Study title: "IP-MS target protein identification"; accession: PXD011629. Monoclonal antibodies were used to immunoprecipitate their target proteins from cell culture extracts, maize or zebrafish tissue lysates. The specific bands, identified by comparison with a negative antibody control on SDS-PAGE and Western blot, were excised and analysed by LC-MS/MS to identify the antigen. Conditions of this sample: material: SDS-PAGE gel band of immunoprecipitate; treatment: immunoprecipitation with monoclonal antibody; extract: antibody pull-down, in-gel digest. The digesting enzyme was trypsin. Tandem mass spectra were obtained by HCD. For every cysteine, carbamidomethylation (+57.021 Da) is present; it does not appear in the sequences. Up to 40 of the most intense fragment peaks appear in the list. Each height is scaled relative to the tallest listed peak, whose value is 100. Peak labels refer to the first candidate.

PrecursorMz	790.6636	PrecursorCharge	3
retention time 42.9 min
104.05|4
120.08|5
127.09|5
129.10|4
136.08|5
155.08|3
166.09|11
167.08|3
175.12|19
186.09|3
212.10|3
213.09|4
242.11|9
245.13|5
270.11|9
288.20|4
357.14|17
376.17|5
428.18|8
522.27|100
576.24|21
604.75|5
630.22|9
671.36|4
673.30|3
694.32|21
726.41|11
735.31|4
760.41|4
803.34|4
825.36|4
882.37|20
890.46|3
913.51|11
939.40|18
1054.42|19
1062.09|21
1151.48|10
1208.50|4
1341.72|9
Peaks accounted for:
- 104.05: imm. M
- 120.08: imm. F
- 127.09: int PG-CO
- 136.08: imm. Y
- 155.08: int PG
- 175.12: y1
- 186.09: int GQ
- 213.09: int DP
- 242.11: int PGS
- 245.13: int PF
- 270.11: int GPN[Deamidated]
- 357.14: int PGSD
- 376.17: int PFM
- 428.18: b5
- 522.27: y4
- 576.24: y11++
- 604.75: y12++
- 694.32: y6
- 803.34: b8
- 825.36: y7
- 882.37: y8
- 939.40: y9
- 1054.42: y10
- 1151.48: y11
- 1208.50: y12
Peptide candidates:
* APGSDPFMSSGQGPN[Deamidated]GGMGDPYSR, probability 0.90
Molecular formula: C98H144N28O37S2; Explained intensity: 75%; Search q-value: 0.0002; Protein: AT-rich interactive domain-containing protein 1A (ARID1A, O14497); Residues: 1239-1262; Protein's organism: Homo sapiens; Order not fixed by the main ion series: A1-D5, P6-M8, S9-Q12, G19-D20, P21-S23